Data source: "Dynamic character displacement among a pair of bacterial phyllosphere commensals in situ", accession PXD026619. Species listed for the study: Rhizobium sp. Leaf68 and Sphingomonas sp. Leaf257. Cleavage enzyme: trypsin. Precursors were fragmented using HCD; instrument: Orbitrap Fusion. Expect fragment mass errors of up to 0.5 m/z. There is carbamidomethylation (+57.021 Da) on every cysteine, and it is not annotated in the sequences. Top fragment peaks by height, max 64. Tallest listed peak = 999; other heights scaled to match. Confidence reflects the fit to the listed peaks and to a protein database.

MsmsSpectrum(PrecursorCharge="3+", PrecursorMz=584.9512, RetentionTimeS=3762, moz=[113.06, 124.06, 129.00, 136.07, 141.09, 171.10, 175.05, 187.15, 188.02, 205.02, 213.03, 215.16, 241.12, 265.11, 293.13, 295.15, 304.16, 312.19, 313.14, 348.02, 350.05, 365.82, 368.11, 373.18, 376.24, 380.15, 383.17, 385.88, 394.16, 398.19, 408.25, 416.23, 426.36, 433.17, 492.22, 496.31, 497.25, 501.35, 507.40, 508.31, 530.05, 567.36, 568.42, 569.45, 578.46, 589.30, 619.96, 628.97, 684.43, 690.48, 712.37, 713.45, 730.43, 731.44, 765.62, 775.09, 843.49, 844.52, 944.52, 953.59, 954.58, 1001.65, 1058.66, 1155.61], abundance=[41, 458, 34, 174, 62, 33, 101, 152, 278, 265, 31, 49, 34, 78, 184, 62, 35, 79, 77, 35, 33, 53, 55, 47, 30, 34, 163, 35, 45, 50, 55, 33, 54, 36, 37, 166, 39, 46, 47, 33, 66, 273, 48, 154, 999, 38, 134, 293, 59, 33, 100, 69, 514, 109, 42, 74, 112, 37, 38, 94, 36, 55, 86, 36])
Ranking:
- GM(+15.99)YETPGGTIYALAHR	0.99
Chemical formula: C77H117N21O24S | Theoretical neutral mass: 1751.8301 Da | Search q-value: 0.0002 | Protein match: Argininosuccinate synthase (argG, A0A7Y7UQN2) | Position in protein: 277-292 | Precursor neutral mass: 1751.832 Da
Peak assignments: imm Y = 136.07, y1 = 175.05, b2-H2O = 187.15, b2-NH3 = 188.02, b2 = 205.02, y2-NH3 = 295.15, y2 = 312.19, b3-H2O = 350.05, y6 2+ = 365.82, b3 = 368.11, y3 = 383.17, y4 = 496.31, y9 2+ = 501.35, y10 2+ = 530.05, y5 = 567.36, y5 isotope = 568.42, y11-H2O 2+ = 569.45, y11 2+ = 578.46, y12-H2O 2+ = 619.96, y12 2+ = 628.97, y6-H2O or b14-H2O 2+ = 712.37, y6 = 730.43, y6 isotope = 731.44, y14 2+ = 775.09, y7 = 843.49, y7 isotope = 844.52, y8 = 944.52, y9 = 1001.65, y10 = 1058.66, y11 = 1155.61